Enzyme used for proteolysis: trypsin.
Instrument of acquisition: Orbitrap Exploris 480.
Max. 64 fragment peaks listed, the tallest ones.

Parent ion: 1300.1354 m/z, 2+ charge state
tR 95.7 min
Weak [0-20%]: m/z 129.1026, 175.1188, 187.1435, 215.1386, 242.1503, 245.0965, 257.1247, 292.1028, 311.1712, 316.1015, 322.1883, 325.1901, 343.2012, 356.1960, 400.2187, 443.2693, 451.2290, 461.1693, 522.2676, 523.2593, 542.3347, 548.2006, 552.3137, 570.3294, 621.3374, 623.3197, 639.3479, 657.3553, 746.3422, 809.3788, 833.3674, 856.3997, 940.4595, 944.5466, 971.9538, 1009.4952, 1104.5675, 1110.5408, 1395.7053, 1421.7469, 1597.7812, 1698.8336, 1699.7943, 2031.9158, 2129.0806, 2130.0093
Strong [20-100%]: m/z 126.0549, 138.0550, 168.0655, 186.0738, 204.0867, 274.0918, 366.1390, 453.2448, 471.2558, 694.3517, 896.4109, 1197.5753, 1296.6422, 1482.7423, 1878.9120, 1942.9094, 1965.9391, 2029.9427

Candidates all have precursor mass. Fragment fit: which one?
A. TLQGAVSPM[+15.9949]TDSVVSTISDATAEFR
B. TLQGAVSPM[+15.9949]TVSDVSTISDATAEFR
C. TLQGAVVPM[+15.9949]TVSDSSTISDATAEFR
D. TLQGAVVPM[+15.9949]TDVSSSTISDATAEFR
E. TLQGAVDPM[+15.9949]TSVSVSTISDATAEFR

TLQGAVSPM[+15.9949]TDSVVSTISDATAEFR (A).

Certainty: confident, 99%
What each peak is:
ion	m/z
y1	175.1188
a2	187.1435
b2	215.1386
internal-LQ	242.1503
internal-PM[+15.9949]	245.0965
internal-QGA	257.1247
y2	322.1883
b3-H2O	325.1901
b3	343.2012
internal-QGAV	356.1960
b4	400.2187
y3	451.2290
b5-H2O	453.2448
internal-PM[+15.9949]TD	461.1693
b5	471.2558
y4	522.2676
internal-PM[+15.9949]TDS	548.2006
b6-H2O	552.3137
b6	570.3294
y5	623.3197
b7-H2O	639.3479
b7	657.3553
y6	694.3517
y7	809.3788
y8	896.4109
y18++	971.9538
y9	1009.4952
y10	1110.5408
y11	1197.5753
y12	1296.6422
y13	1395.7053
y14	1482.7423
y15	1597.7812
y16	1698.8336
y18-CH4SO	1878.9120
y18	1942.9094
y19-CH4SO	1965.9391
y19	2029.9427